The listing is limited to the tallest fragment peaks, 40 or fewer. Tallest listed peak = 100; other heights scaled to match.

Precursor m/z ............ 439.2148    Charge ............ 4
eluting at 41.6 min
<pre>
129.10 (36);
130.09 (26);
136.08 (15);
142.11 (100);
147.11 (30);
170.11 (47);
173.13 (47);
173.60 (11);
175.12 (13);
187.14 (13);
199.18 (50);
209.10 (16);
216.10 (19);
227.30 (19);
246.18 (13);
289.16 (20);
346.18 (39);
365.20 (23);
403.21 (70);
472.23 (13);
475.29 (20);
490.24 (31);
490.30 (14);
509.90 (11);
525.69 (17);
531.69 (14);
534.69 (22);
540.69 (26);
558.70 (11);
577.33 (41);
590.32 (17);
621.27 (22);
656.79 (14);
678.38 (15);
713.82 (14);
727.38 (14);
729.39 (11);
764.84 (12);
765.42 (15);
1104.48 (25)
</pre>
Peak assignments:
129.10	y1-H2O
130.09	y1-NH3
147.11	y1
199.18	a2
246.18	y2
475.29	y4
509.90	y13+++
590.32	y5
621.27	y10++
656.79	y11++
713.82	y12++
727.38	y6
1104.48	y9
Call: LLTNAHC[+45.9877]VEHDTQVK (0.99)
Formula: C73H120N22O24S2
Bonds covered: 10 of 14
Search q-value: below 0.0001
Precursor neutral mass: 1752.830 Da
Order not shown by the fragments: C7-E9, T12-Q13

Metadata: The material is from Arabidopsis thaliana. The sample: strain: Col-0; material: seedlings, 7-day-old; extract: streptavidin pull-down of biotinylated proteins, on-bead trypsin digest. enzyme=trypsin. Fragmentation by HCD; spectra measured on Orbitrap Exploris 480.